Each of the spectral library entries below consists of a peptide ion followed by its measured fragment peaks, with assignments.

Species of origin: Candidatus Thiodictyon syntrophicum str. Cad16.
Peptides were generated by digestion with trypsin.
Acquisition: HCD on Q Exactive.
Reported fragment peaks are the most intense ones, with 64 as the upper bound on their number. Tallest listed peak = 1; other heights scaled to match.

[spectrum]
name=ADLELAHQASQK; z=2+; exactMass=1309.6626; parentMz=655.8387
121.938; 0.13 / 129.102; 0.29 = y1-H2O / 129.903; 0.14 / 130.858; 0.15
136.669; 0.14 / 144.841; 0.12 / 156.313; 0.14 / 187.669; 0.15
204.107; 0.14 / 216.599; 0.16 / 226.585; 0.15 / 232.908; 0.15
243.133; 0.29 = LE internal / 244.509; 0.16 / 260.798; 0.17 / 274.276; 0.21
300.155; 0.31 = b3 / 408.448; 0.21 / 422.736; 0.21 / 429.197; 0.41 = b4
433.240; 0.30 = y4 / 475.152; 0.20 / 504.474; 0.24 / 544.271; 0.23 = y5-NH3
562.806; 1.00 = y10 2+ / 698.358; 0.92 = y6 / 727.846; 0.22 / 769.392; 0.95 = y7
882.478; 0.47 = y8 / 1011.521; 1.00 = y9 / 1022.947; 0.25 / 1237.789; 0.27
1293.694; 0.27
Match probability: 99%

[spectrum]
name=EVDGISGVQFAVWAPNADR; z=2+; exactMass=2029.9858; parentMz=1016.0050
143.118; 0.02 / 157.097; 0.02 = GV internal / 158.410; 0.02 / 159.092; 0.03 = imm W
168.865; 0.02 / 172.770; 0.02 / 175.119; 0.18 = y1 / 181.621; 0.02
183.112; 0.17 / 191.066; 0.04 / 194.367; 0.03 / 201.123; 0.07 = a2
201.279; 0.02 / 207.112; 0.03 / 211.107; 0.07 = b2-H2O / 212.102; 0.04 = PN internal
217.907; 0.02 / 240.134; 0.03 = GIS-H2O internal / 244.129; 0.03 = SGV internal / 250.899; 0.03
258.144; 0.07 = GIS internal / 272.123; 0.05 = VDG internal / 283.414; 0.03 / 286.138; 0.05 = DGI internal
297.181; 0.06 / 326.134; 0.07 = b3-H2O / 355.159; 0.06 / 372.188; 0.03 = SGVQ internal
373.170; 0.04 = a4 / 383.155; 0.15 = b4-H2O / 401.165; 0.15 = b4 / 415.182; 0.12
450.235; 0.05 / 466.821; 0.03 / 468.245; 0.07 / 486.255; 0.06 = a5
496.241; 0.18 = b5-H2O / 514.254; 0.03 = b5 / 542.294; 0.04 / 555.250; 0.05 = y5-NH3
572.278; 1.00 = y5 / 583.269; 0.12 = b6-H2O / 643.315; 0.78 = y6 / 658.305; 0.05 = b7
739.360; 0.05 = b8-H2O / 757.369; 0.05 = b8 / 829.393; 0.81 = y7 / 893.052; 0.04
911.474; 0.04 / 928.462; 0.44 = y8 / 975.484; 0.04 / 999.497; 0.38 = y9
1146.573; 0.36 = y10 / 1257.606; 0.12 = y11-NH3 / 1274.626; 0.53 = y11 / 1373.692; 0.07 = y12
1430.719; 0.33 = y13 / 1484.650; 0.05 / 1517.748; 0.59 = y14 / 1583.659; 0.04
1610.314; 0.05 / 1900.644; 0.05
Match probability: 99%

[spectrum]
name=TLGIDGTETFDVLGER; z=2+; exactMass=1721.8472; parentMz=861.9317
123.873; 0.02 / 125.426; 0.01 / 134.538; 0.01 / 141.898; 0.02
143.118; 0.25 = LG-CO internal / 148.731; 0.02 / 148.736; 0.03 / 153.305; 0.02
159.091; 0.02 / 171.113; 0.04 = LG internal / 175.119; 0.19 = y1 / 187.144; 0.85 = a2
187.152; 0.04 / 192.373; 0.02 / 210.111; 0.02 / 211.153; 0.02
215.139; 0.53 = b2 / 229.118; 0.02 = ID internal / 230.810; 0.02 / 254.150; 0.04 = b3-H2O
256.091; 0.02 = DGT-H2O internal / 272.161; 0.91 = b3 / 274.104; 0.03 = DGT internal / 286.139; 0.04 = GID internal
300.835; 0.02 / 304.344; 0.02 / 355.522; 0.02 / 357.250; 0.22 = a4
361.183; 0.33 = y3 / 381.177; 0.02 / 385.244; 0.04 = b4 / 387.187; 0.03 = IDGT internal
399.223; 0.04 = LGID internal / 426.198; 0.04 / 427.037; 0.02 / 444.210; 0.03
474.268; 0.20 = y4 / 500.272; 0.04 = b5 / 527.246; 0.04 / 539.279; 0.03 = b6-H2O
573.336; 0.41 = y5 / 592.325; 0.03 / 651.809; 0.02 / 688.363; 0.24 = y6
835.430; 0.28 = y7 / 936.480; 0.46 = y8 / 1065.524; 0.40 = y9 / 1166.576; 0.22 = y10
1200.379; 0.03 / 1205.577; 0.09 = y11-H2O / 1223.591; 0.61 = y11 / 1320.604; 0.17 = y12-H2O
1338.618; 1.00 = y12 / 1451.708; 0.04 = y13 / 1508.726; 0.35 = y14
Match probability: 99%

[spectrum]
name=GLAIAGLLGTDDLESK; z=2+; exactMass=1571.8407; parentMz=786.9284
129.102; 0.03 = y1-H2O / 143.118; 0.18 = a2 / 157.133; 0.10 = LA-CO internal / 171.113; 0.41 = b2
185.129; 0.06 = LA internal / 197.128; 0.05 / 201.123; 0.10 = DL-CO internal / 229.118; 0.14 = DL internal
234.145; 0.14 = y2 / 242.150; 1.00 = b3 / 247.144; 0.02 / 285.192; 0.05
299.172; 0.03 / 310.212; 0.14 / 311.645; 0.03 / 313.187; 0.40 = AIAG internal
322.052; 0.03 / 327.239; 0.18 = a4 / 339.682; 0.03 / 345.177; 0.04 = y3-H2O
345.547; 0.03 / 355.234; 0.21 = b4 / 358.160; 0.03 = DLE internal / 363.188; 0.06 = y3
367.234; 0.05 / 370.208; 0.13 / 381.248; 0.10 / 381.481; 0.03
398.275; 0.15 = a5 / 412.255; 0.05 / 423.296; 0.10 / 426.271; 0.12 = b5
438.271; 0.06 / 439.099; 0.03 / 455.298; 0.15 = a6 / 460.124; 0.03
465.280; 0.04 = b6-H2O / 466.339; 0.03 / 476.270; 0.13 = y4 / 481.565; 0.03
483.292; 0.24 = b6 / 494.334; 0.05 / 524.504; 0.03 / 538.315; 0.03
551.352; 0.06 / 567.300; 0.03 / 568.381; 0.15 = a7 / 578.366; 0.10 = b7-H2O
591.298; 0.13 = y5 / 596.377; 0.13 = b7 / 629.192; 0.03 / 631.256; 0.04
706.326; 0.10 = y6 / 756.495; 0.03 / 795.997; 0.03 / 807.373; 0.13 = y7
864.395; 0.96 = y8 / 959.473; 0.03 = y9-H2O / 977.478; 0.64 = y9 / 1011.653; 0.03
1090.562; 0.12 = y10 / 1147.584; 0.65 = y11 / 1211.661; 0.03 / 1218.621; 0.58 = y12
Match probability: 99%

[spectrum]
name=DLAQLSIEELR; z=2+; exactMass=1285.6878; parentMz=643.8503
120.081; 0.14 / 124.153; 0.06 / 125.352; 0.07 / 136.076; 0.08
147.399; 0.08 / 149.578; 0.09 / 150.429; 0.09 / 154.732; 0.07
155.295; 0.09 / 159.091; 0.09 / 171.598; 0.08 / 182.507; 0.10
187.144; 0.09 / 191.118; 0.10 / 197.871; 0.09 / 200.103; 0.14 = AQ internal
201.123; 0.72 = a2 / 229.118; 0.67 = b2 / 241.961; 0.09 / 288.201; 0.13 = y2
290.279; 0.12 / 300.154; 0.23 = b3 / 304.163; 0.12 / 345.906; 0.10
387.735; 0.12 / 407.412; 0.11 / 485.598; 0.15 / 515.032; 0.14
548.975; 0.13 / 659.375; 0.12 = y5 / 746.402; 0.84 = y6 / 752.750; 0.16
859.486; 1.00 = y7 / 987.546; 0.28 = y8 / 1135.773; 0.16 / 1220.528; 0.18
Match probability: 99%

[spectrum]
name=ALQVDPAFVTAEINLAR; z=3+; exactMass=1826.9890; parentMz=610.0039
120.081; 0.63 = imm F / 127.135; 0.04 / 129.066; 0.04 / 129.102; 0.05
132.377; 0.04 / 145.097; 0.07 = TA-CO internal / 152.252; 0.04 / 152.318; 0.04
154.122; 0.04 / 155.974; 0.04 / 157.134; 0.39 = a2 / 158.092; 0.08 = y1-NH3
162.342; 0.05 / 167.468; 0.05 / 169.097; 0.06 = PA internal / 173.092; 0.08 = TA internal
173.129; 0.27 = VT-CO internal / 175.119; 0.12 = y1 / 183.113; 0.09 = VT-H2O internal / 185.129; 0.10 = b2
186.087; 0.06 / 187.108; 0.08 / 187.252; 0.05 / 201.124; 0.14 = VT internal
205.097; 0.06 / 209.227; 0.05 / 219.113; 0.06 = AF internal / 228.133; 0.07 = QV internal
242.149; 0.09 = LQ internal / 246.157; 0.06 = y2 / 258.145; 0.11 / 272.160; 0.06 = VTA internal
284.124; 0.08 = DPA internal / 292.130; 0.06 / 306.995; 0.06 / 313.186; 0.13 = b3
316.166; 0.15 = PAF internal / 329.836; 0.07 / 343.162; 0.09 = QVD internal / 350.672; 0.06
355.070; 0.11 / 368.189; 0.06 / 388.252; 0.06 / 402.662; 0.07
415.235; 0.10 = PAFV internal / 416.249; 0.06 / 442.833; 0.07 / 459.292; 0.09
473.282; 0.41 = y4 / 530.330; 0.34 / 538.925; 0.07 / 566.505; 0.07
586.367; 0.62 = y5 / 633.558; 0.06 / 647.605; 0.07 / 659.318; 0.08
695.371; 0.13 = b7 / 715.411; 0.61 = y6 / 786.448; 0.79 = y7 / 842.441; 0.31 = b8
887.494; 1.00 = y8 / 986.567; 0.12 = y9 / 1101.585; 0.11 / 1568.409; 0.09
Match probability: 99%